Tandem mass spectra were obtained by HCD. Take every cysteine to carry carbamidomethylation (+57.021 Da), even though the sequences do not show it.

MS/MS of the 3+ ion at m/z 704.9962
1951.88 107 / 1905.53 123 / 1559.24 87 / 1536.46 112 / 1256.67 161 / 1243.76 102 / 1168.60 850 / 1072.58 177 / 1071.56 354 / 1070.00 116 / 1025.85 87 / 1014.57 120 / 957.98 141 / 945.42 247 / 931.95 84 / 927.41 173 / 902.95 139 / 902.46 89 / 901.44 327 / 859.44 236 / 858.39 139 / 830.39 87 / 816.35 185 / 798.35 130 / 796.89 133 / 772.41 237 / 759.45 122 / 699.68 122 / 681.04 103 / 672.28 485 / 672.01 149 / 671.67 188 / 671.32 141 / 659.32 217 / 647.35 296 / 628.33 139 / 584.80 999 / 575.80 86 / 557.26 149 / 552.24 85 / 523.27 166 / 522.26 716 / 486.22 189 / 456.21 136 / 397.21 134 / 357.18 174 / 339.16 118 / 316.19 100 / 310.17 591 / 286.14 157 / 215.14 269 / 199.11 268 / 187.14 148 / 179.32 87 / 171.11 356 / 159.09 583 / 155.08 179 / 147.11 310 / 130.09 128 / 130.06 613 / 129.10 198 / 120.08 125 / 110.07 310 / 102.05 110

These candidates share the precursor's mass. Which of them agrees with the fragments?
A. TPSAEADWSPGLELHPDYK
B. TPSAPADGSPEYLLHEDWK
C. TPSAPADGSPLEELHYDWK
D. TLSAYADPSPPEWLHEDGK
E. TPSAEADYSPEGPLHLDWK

Option A: TPSAEADWSPGLELHPDYK. A count of matched b and y ions gives 16 for A, 5 for B, 5 for C, 2 for D and 7 for E.

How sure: almost certain, 99%
Ions assigned:
y1 +K	147.11
y2 +Y	310.17
y4 +PD	522.26
y5 +H	659.32
y6 +L	772.41
y7 +E	901.44
y9 +GL	1071.56
y10 +P	1168.60
y10^2	584.80
y11^2 +S	628.33
y18^3	671.32
b2 +TP	199.11
b3 +S	286.14
b4 +A	357.18
b5 +E	486.22
b6 +A	557.26
b7 +D	672.28
y1-H2O	129.10
y1-NH3	130.09
y10-H2O^2	575.80
b4-H2O	339.16
a2	171.11
PG internal	155.08
PGLE internal	397.21
PSAEA internal	456.21
PGLELH internal	647.35
immonium E	102.05
immonium H	110.07
immonium W	159.09